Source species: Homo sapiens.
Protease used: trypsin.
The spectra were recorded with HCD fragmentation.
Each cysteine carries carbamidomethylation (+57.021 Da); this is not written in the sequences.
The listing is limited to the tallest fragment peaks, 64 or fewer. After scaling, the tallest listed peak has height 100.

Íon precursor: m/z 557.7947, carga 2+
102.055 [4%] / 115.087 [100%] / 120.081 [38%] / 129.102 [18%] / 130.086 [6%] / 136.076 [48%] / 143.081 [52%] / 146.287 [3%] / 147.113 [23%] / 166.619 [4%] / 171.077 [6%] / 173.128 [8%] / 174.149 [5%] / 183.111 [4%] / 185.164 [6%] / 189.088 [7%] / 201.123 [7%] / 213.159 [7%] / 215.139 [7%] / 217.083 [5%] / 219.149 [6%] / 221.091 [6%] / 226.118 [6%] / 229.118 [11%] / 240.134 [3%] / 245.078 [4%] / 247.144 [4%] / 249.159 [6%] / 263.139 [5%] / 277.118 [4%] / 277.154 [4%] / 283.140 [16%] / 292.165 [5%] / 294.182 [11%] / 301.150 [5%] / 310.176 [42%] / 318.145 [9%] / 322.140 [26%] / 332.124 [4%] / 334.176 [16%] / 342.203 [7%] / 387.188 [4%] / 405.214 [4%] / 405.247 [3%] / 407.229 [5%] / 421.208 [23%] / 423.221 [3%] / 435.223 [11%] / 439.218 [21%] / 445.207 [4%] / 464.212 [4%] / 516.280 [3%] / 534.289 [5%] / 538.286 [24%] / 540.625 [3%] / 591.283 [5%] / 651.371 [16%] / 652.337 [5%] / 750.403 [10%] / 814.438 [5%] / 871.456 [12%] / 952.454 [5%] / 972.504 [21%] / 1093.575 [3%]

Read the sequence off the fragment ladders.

Precursor m/z 557.7947 at 2+ works out to 1113.575 Da neutral mass.

We read the y series from the C-terminus, starting from water plus a proton (19.018):
y1 147.113: +128.095 = K
y2 310.176: +163.063 = Y
y3 439.218: +129.042 = E
y4 538.286: +99.068 = V
y5 651.371: +113.085 = L/I
y6 814.438: +163.067 = Y
y7 871.456: +57.018 = G
y8 972.504: +101.048 = T
Spacing between the final y ion and MH+: 142.08 = tentatively A + A

Start at 1.007 (a proton) and follow the b series from the N-terminus:
b 143.081: +142.074 = tentatively A + A
b 301.150: +158.069 = perhaps A + S, or G + T (order unknown)
b 464.212: +163.062 = Y

Reading, N- to C-terminus: [gap 142.074]TGYLVEYK (unresolved stretches are given as masses). L = Leu or Ile.

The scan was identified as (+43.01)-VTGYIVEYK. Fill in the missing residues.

- (+43.01)-V: calculated 142.074, observed 142.074
Its calculated mass is 1113.571 Da, and the precursor gives 1113.575.

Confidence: very strong, 99%
Peak identities:
mz,ion
102.055,imm E
115.087,a1+
129.102,y1-H2O+
130.086,y1-NH3+
136.076,imm Y
143.081,b1+
147.113,y1+
185.164,internal-IV-CO
201.123,internal-VE-CO
213.159,internal-IV
221.091,internal-GY
226.118,b2-H2O+
229.118,internal-VE
249.159,internal-YI-CO
277.154,internal-YI
283.140,b3-H2O+
292.165,y2-H2O+
301.150,b3+
310.176,y2+
322.140,internal-TGY
334.176,internal-GYI
342.203,internal-IVE
421.208,y3-H2O+
435.223,internal-TGYI
439.218,y3+
464.212,b4+
538.286,y4+
651.371,y5+
814.438,y6+
871.456,y7+
972.504,y8+